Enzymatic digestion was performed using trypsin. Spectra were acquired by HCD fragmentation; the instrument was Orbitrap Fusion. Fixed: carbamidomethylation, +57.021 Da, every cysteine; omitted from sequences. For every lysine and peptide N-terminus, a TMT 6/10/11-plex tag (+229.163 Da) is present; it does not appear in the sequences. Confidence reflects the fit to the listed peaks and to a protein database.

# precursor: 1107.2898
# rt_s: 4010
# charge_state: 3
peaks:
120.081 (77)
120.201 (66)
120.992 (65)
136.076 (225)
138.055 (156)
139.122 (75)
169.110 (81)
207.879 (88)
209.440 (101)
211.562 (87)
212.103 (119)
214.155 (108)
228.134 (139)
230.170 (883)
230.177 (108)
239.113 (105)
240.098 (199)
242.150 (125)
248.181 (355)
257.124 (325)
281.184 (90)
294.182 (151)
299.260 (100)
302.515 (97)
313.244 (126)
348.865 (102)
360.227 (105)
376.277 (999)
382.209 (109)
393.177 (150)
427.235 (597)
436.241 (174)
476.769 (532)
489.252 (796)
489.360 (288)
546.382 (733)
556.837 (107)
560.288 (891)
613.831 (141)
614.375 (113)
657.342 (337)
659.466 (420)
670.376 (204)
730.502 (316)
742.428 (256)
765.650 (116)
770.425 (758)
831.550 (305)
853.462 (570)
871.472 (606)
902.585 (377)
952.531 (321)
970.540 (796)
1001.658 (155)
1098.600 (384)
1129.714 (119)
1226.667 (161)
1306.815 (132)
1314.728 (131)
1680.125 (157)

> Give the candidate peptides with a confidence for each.
SGDAPITVQQLGTAYVSATTGAVATALGLK
Match probability: 0.99

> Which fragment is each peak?
376.277 [y1+]; 489.360 [y2+]; 546.382 [y3+]; 659.466 [y4+]; 730.502 [y5+]; 831.550 [y6+]; 902.585 [y7+]; 1001.658 [y8+]; 1129.714 [y10+]; 489.252 [b3+]; 560.288 [b4+]; 657.342 [b5+]; 770.425 [b6+]; 871.472 [b7+]; 970.540 [b8+]; 1098.600 [b9+]; 1226.667 [b10+]; 853.462 [b7-H2O+]; 952.531 [b8-H2O+]; 742.428 [a6+]; 214.155 [internal-QL-CO]; 228.134 [internal-VQ]; 242.150 [internal-QL]; 257.124 [internal-QQ]; 393.177 [internal-GTAY]; 136.076 [Y immonium]; 230.170 [whole tag]

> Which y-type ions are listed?
y1, y2, y3, y4, y5, y6, y7, y8 and y10.

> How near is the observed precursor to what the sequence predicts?
Since the calculated m/z is 1107.2886, the error works out to +1.1 ppm.